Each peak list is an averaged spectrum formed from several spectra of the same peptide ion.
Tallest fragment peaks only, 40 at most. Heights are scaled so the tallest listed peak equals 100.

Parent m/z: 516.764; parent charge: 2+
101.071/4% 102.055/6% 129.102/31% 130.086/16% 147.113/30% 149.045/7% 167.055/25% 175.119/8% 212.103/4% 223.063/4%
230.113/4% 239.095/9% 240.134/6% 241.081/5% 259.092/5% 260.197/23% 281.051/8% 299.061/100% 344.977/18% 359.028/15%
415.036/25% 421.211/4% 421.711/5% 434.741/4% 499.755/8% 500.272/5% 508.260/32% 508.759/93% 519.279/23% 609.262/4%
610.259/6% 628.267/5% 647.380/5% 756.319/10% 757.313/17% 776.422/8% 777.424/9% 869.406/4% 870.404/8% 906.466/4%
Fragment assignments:
147.113 → y1 +K
260.197 → y2 +I
129.102 → y1-H2O
130.086 → y1-NH3
500.272 → y4-H2O
240.134 → b2-NH3
756.319 → b6-NH3
869.406 → b7-NH3
508.260 → precursor-NH3^2
101.071 → immonium Q
102.055 → immonium E
Best match: KQEEEEIK 90%
Chemical formula: C43H73N11O18 | Calculated mass: 1031.5135 Da | Bonds covered: 2 of 7 | Source protein: IQ motif and SEC7 domain-containing protein 2 (IQSEC2, Q5JU85) | Taxon: Homo sapiens | Residues whose order the peaks leave open: K1-E6

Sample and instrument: Taxon: Homo sapiens. Peptides were fragmented with HCD.